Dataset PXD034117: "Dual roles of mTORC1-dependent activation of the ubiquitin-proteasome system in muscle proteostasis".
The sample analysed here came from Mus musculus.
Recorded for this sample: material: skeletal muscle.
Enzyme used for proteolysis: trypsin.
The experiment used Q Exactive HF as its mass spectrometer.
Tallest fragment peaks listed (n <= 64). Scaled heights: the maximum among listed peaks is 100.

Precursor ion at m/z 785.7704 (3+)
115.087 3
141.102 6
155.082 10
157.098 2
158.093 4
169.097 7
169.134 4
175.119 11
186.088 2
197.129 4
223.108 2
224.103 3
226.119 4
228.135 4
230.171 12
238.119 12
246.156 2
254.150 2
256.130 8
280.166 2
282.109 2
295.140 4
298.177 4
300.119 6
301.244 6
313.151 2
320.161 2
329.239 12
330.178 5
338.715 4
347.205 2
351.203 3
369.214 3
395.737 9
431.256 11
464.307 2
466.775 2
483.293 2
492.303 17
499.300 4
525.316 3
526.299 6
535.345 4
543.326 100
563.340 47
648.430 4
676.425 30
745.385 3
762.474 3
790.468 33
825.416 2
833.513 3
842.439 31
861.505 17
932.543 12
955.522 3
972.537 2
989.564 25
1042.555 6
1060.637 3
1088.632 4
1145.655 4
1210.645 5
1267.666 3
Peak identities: y1 +R at 175.119, y2 +A at 246.156, y3 +T at 347.205, y5 +PV at 543.326, y7 +SD at 745.385, y8 +P at 842.439, y9 +L at 955.522, y10 +S at 1042.555, y12 +PA at 1210.645, y13 +G at 1267.666, b1 +(tmt)-V at 329.239, b2 +Y at 492.303, b3 +A at 563.340, b4 +I at 676.425, b5 +N at 790.468, b6 +A at 861.505, b7 +A at 932.543, b8 +G at 989.564, b9 +V at 1088.632, b10 +G at 1145.655, y1-NH3 at 158.093, y3-NH3 at 330.178, y5-H2O at 525.316, y5-NH3 at 526.299, y8-NH3 at 825.416, b8-NH3 at 972.537, a1 at 301.244, a2 at 464.307, a3 at 535.345, a4 at 648.430, a5 at 762.474, a6 at 833.513, a9 at 1060.637, int(PA-CO) at 141.102, int(GP) at 155.082, int(GV) at 157.098, int(PA) at 169.097, int(PV-CO) at 169.134, int(NA) at 186.088, int(PV) at 197.129, int(GPA) at 226.119, int(IN) at 228.135, int(PAS-H2O) at 238.119, int(VGP) at 254.150, int(PAS) at 256.130, int(SLP-H2O) at 280.166, int(PSD-H2O) at 282.109, int(SLP) at 298.177, int(PSD) at 300.119, int(GPAS) at 313.151, int(PASL) at 369.214, tag ion at 230.171
First choice: (tmt)-VYAINAAGVGPASLPSDPVTAR
Confidence: very high
PTMs: a TMT 6/10/11-plex tag on the N-terminus; Monoisotopic mass: 2354.2797 Da; Bond coverage: 18 of 21; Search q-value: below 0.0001; Protein: Titin (Ttn, A2ASS6); Position in protein: 18184-18205; Organism: Mus musculus